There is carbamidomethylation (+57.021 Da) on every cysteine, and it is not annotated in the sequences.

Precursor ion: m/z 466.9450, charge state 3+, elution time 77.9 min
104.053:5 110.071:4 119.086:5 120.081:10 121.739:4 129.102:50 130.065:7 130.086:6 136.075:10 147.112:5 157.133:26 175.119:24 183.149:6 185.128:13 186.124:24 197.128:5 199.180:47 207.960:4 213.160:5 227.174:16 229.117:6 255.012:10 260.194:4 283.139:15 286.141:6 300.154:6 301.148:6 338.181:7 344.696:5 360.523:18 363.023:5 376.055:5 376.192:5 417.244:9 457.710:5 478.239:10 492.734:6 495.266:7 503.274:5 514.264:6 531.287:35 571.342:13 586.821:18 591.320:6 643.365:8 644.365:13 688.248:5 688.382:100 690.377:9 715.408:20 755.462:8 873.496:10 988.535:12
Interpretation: TKEVIIAINLER (0.80); alternatively LLALN(deam)GKPIATMR (0.05)
Labelled peaks (top candidate): y_1 at 175.119, y_3 at 417.244, y_4 at 531.287, y_5 at 644.365, y_6 at 715.408, b_5 at 571.342, b_7 at 755.462, y_4-NH3 at 514.264

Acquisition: The biological source of the sample is Bacillus atrophaeus ATCC 9372. Sample details: strain: ATCC 9372; material: spores; extract: SDS-PAGE single band, trypsin digest. The enzyme used for digestion was trypsin. MS instrument: Q Exactive HF.